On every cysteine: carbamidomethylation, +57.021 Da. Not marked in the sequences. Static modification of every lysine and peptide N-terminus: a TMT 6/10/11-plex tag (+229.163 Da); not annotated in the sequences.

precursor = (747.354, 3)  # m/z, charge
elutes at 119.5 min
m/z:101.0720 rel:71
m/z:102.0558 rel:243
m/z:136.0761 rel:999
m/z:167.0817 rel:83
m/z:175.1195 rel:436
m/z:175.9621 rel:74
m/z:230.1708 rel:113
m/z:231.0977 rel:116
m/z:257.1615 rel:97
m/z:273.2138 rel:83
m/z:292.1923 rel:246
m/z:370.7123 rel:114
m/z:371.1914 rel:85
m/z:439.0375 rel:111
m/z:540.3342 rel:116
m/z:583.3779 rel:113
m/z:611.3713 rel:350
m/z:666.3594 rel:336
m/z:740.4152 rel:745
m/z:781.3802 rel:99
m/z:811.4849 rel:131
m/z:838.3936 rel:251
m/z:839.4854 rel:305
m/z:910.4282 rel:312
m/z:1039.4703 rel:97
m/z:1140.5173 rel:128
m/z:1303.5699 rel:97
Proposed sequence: GAIS(ph)AEVYTEEDAASYVR
How sure: 99%
Elemental formula: C91[13C]4H148N22[15N]O37P | Cleavages seen: 8 of 17 | Source protein: cAMP-dependent protein kinase type I-alpha regulatory subunit (Prkar1a, Q9DBC7) | Residues: 98-115 | Species: Mus musculus | Order not fixed by the main ion series: G1-E6, A13-V17
Assigned peaks:
m/z:101.0720 rel:71 assignment:?
m/z:102.0558 rel:243 assignment:imm. E
m/z:136.0761 rel:999 assignment:imm. Y
m/z:167.0817 rel:83 assignment:?
m/z:175.1195 rel:436 assignment:y1
m/z:175.9621 rel:74 assignment:?
m/z:230.1708 rel:113 assignment:intact tag
m/z:231.0977 rel:116 assignment:internal TE
m/z:257.1615 rel:97 assignment:y2-NH3
m/z:273.2138 rel:83 assignment:?
m/z:292.1923 rel:246 assignment:?
m/z:370.7123 rel:114 assignment:?
m/z:371.1914 rel:85 assignment:?
m/z:439.0375 rel:111 assignment:?
m/z:540.3342 rel:116 assignment:b4-H3PO4
m/z:583.3779 rel:113 assignment:?
m/z:611.3713 rel:350 assignment:b5-H3PO4
m/z:666.3594 rel:336 assignment:y6
m/z:740.4152 rel:745 assignment:b6-H3PO4
m/z:781.3802 rel:99 assignment:y7
m/z:811.4849 rel:131 assignment:?
m/z:838.3936 rel:251 assignment:b6
m/z:839.4854 rel:305 assignment:b7-H3PO4
m/z:910.4282 rel:312 assignment:y8
m/z:1039.4703 rel:97 assignment:y9
m/z:1140.5173 rel:128 assignment:y10
m/z:1303.5699 rel:97 assignment:y11

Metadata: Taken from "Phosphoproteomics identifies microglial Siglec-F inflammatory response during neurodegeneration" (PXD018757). The sample was obtained from Mus musculus. The sample: method: TMT labelled, phosphopeptide enrichment, LC-MS/MS. The peptides come from proteins digested with trypsin. The method of fragmentation was HCD.